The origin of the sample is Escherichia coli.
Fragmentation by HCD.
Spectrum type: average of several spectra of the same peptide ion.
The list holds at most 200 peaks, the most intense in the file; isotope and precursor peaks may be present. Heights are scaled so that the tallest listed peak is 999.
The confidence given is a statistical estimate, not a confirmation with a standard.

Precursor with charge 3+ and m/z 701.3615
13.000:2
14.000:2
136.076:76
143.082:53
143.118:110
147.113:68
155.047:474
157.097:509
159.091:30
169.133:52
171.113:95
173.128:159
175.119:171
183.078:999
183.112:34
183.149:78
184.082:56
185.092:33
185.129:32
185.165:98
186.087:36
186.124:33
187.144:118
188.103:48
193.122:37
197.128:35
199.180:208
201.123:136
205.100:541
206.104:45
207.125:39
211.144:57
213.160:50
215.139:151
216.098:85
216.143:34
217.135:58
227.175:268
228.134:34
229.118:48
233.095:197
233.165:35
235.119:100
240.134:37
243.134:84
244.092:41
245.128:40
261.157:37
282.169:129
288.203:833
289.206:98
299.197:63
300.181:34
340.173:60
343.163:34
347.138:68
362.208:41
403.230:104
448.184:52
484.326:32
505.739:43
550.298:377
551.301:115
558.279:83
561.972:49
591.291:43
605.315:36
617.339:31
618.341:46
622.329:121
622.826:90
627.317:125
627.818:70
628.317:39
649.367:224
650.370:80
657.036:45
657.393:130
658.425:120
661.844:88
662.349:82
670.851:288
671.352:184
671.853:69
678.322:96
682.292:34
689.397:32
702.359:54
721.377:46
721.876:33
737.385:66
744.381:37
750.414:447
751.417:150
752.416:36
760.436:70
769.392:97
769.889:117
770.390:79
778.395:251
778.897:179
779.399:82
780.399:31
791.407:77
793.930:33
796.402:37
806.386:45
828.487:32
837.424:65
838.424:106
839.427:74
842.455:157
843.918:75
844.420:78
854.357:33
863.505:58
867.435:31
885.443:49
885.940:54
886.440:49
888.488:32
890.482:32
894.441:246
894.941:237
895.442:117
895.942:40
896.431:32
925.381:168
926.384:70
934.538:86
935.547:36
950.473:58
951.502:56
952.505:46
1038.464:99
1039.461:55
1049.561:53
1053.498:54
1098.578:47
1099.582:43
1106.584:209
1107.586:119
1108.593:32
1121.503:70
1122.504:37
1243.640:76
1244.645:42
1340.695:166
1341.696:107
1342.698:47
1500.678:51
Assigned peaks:
- y1, 175.119
- y2, 288.203
- y3, 403.230
- y4, 550.298
- y5, 649.367
- y6, 750.414
- y7, 863.505
- y8, 934.538
- y9, 1049.561
- y10, 1106.584
- y11, 1243.640
- y11(2+), 622.329
- y12, 1340.695
- y12(2+), 670.851
- y13(2+), 721.377
- y14(2+), 778.395
- b2, 171.113
- y12-18(2+), 661.844
- y14-18(2+), 769.392
- y14-17(2+), 769.889
- a2, 143.118
- GDA internal, 244.092
- PHGDAI internal, 591.291
- y2 isotope, 289.206
- y4 isotope, 551.301
- y11(2+) isotope, 622.826
- y5 isotope, 650.370
- y12-18(2+) isotope, 662.349
- y12(2+) isotope, 671.352
- y12(2+) 2nd isotope, 671.853
- y13(2+) isotope, 721.876
- y6 isotope, 751.417
- y6 2nd isotope, 752.416
- y14-17(2+) isotope, 770.390
- y14(2+) isotope, 778.897
- y14(2+) 2nd isotope, 779.399
- y8 isotope, 935.547
- y10 isotope, 1107.586
- y10 2nd isotope, 1108.593
- y11 isotope, 1244.645
- y12 isotope, 1341.696
- y12 2nd isotope, 1342.698
Candidate: VAKTM[Oxidation]NTPHGDAITVFDLR (99%)
Mods: oxidation on M5 | Theoretical neutral mass: 2101.0626 Da | Intensity explained: 37%